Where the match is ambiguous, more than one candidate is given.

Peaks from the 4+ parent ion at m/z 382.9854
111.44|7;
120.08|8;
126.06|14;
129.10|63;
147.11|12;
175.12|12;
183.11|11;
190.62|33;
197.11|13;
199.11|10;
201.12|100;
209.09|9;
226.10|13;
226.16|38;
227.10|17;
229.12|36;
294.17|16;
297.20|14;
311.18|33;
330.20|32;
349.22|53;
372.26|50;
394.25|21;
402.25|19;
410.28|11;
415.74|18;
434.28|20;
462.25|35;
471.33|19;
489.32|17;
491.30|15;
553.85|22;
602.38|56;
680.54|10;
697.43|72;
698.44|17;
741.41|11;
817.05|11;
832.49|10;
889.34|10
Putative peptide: VEPPPAKIPEVPKK - firm, 99%
Modified residues: none | Elemental formula: C72H121N17O19 | Calculated mass: 1527.9025 Da | Mass error: +6.5 ppm | Share of listed intensity explained: 64% | Bond coverage: 7 of 13 | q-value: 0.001 | Protein: Titin (TTN, A0ABM5EUM0) | Protein positions: 10431-10444 | Organism: Pogona vitticeps | Stretches of unproven order: V1-E2, P5-I8, P9-E10, P12-K13
Peak annotations:
111.44|7 unassigned;
120.08|8 unassigned;
126.06|14 unassigned;
129.10|63 y(1)-18;
147.11|12 y(1);
175.12|12 unassigned;
183.11|11 unassigned;
190.62|33 unassigned;
197.11|13 unassigned;
199.11|10 int(EP-28);
201.12|100 a(2);
209.09|9 int(EP-18);
226.10|13 unassigned;
226.16|38 int(PK);
227.10|17 int(EP);
229.12|36 b(2);
294.17|16 unassigned;
297.20|14 unassigned;
311.18|33 unassigned;
330.20|32 unassigned;
349.22|53 y(6)^2;
372.26|50 y(3);
394.25|21 int(PPAK);
402.25|19 unassigned;
410.28|11 int(PAKI);
415.74|18 unassigned;
434.28|20 y(12)^3;
462.25|35 unassigned;
471.33|19 y(4);
489.32|17 unassigned;
491.30|15 int(PPPAK);
553.85|22 y(10)^2;
602.38|56 y(11)^2;
680.54|10 unassigned;
697.43|72 y(6);
698.44|17 unassigned;
741.41|11 unassigned;
817.05|11 unassigned;
832.49|10 b(8);
889.34|10 unassigned

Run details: The study's record names Anolis carolinensis and Pogona vitticeps. Sample conditions: material: back skin. Digestion enzyme: trypsin. Fragment spectra were generated by HCD and measured on Orbitrap Exploris 480.